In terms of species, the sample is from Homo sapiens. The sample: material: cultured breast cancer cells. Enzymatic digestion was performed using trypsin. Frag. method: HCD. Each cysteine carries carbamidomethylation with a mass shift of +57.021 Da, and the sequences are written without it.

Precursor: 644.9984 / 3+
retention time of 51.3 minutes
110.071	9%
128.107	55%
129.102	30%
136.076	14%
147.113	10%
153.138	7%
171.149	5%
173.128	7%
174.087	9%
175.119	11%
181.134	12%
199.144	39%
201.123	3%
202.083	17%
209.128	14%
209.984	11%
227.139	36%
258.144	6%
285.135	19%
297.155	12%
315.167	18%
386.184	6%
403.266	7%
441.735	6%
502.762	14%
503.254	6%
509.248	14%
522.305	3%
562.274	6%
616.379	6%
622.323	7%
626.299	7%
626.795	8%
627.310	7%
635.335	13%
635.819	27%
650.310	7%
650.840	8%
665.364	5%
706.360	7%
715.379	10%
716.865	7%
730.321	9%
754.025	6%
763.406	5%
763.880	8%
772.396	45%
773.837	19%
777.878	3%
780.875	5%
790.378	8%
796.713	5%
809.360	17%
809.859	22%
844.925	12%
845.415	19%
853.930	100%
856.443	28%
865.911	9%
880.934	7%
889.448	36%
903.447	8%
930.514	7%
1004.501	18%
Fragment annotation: y1 +K = 147.113 | y3 +KQ = 403.266 | y5 +FD = 665.364 | y7 +HK = 930.514 | y8²⁺ +I = 522.305 | y11²⁺ +EEQ = 715.379 | y12²⁺ +N = 772.396 | y13²⁺ +Y = 853.930 | y14²⁺ +A = 889.448 | b2 +[Acetyl]-LA = 227.139 | y1-H2O = 129.102 | y2-NH3 = 258.144 | y12-NH3²⁺ = 763.880 | y13-H2O²⁺ = 844.925 | y13-NH3²⁺ = 845.415 | y14-NH3²⁺ = 880.934 | b2-H2O = 209.128 | b10-NH3²⁺ = 626.299 | a1 = 128.107 | a2 = 199.144 | imm H = 110.071 | imm Y = 136.076 | b10-NH3²⁺+i = 626.795
Likeliest peptide: [Acetyl]-LAYNEEQIHKFDKQK
Confidence in the match: 99%
Elemental formula: C87H133N23O27
Error: -0.4 ppm
Matched intensity: 53%
From protein: Serine/threonine-protein kinase TBK1 (TBK1, Q9UHD2)
Order not shown by the fragments: E5-Q7, H9-K10, F11-D12, K13-Q14